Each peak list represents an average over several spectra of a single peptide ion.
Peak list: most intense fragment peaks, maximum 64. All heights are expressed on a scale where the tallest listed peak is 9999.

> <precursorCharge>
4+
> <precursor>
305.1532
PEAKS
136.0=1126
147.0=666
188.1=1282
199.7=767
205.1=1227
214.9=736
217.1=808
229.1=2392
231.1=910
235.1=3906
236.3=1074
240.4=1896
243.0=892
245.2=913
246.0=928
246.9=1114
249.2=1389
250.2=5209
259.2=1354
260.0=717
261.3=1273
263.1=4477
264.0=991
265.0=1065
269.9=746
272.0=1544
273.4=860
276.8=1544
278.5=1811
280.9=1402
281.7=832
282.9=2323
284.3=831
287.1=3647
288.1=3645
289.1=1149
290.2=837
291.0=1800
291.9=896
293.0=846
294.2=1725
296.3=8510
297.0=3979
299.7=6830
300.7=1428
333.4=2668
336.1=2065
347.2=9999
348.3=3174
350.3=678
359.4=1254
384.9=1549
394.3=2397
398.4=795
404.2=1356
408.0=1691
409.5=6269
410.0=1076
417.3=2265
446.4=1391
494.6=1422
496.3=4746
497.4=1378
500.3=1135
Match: SHGQDYLVGNK
Assignment confidence: strong, 95%
Alternatives: -
Formula: C52H80N16O18
Share of listed intensity explained: 15%
Stretches of unproven order: S1-D5, Y6-L7, V8-G9
Annotation:
136.0: immonium Y
147.0: y1
261.3: y2
263.1: b5^2
347.2: y6^2
417.3: y4

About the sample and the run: Sampled organism(s): Homo sapiens. Fragmentation type: CID. Low-resolution MS/MS; allow 0.5 m/z on fragment masses.